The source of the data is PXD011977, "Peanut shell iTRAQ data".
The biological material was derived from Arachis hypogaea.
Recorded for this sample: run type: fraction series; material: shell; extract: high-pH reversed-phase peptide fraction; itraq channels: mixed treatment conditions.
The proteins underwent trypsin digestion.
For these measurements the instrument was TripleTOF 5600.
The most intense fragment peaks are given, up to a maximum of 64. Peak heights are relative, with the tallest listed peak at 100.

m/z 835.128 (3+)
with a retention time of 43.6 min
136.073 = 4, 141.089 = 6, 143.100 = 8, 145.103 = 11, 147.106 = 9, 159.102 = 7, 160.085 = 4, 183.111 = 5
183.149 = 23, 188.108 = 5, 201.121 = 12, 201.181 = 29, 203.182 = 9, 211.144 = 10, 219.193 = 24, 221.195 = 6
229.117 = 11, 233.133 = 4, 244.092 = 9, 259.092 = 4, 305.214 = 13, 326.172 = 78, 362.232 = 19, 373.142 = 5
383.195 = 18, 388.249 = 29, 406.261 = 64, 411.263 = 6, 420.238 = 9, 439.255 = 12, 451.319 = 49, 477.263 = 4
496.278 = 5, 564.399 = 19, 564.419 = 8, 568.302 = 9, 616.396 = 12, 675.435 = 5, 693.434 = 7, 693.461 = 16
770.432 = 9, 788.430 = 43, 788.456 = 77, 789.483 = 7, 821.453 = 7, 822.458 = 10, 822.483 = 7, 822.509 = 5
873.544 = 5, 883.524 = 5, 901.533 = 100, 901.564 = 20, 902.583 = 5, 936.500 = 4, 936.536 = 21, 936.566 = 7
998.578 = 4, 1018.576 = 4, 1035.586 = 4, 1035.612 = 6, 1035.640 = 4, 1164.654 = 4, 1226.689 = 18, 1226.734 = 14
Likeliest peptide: [iTRAQ8plex]-TPIGDLPIDLEVNEELK[iTRAQ8plex]
Chance of being right: 0.99
Modifications: an iTRAQ 8-plex tag on the N-terminus and an iTRAQ 8-plex tag on K17; Matched intensity: 62%; Backbone bonds with an ion: 13 of 16; Protein: Protein MEMO1 (Ahy_A08g040935, A0A444XX95); Protein positions: 96-112; Neutral mass: 2502.362 Da
Peak assignments: 183.149 = int(PI-CO), 201.121 = int(DL-CO), 211.144 = int(PI), 229.117 = int(DL), 244.092 = int(NE), 259.092 = int(EE), 305.214 = tag ion, 326.172 = int(DLP), 383.195 = int(PIGD), 406.261 = b1, 439.255 = int(DLPI), 451.319 = y1, 496.278 = int(PIGDL), 564.399 = y2, 616.396 = b3, 675.435 = y3-H2O, 693.434 = y3, 770.432 = b5-H2O, 788.456 = b5, 822.483 = y4, 883.524 = b6-H2O, 901.533 = b6, 936.536 = y5, 998.578 = b7, 1018.576 = y6-NH3, 1035.586 = y6, 1164.654 = y7, 1226.689 = b9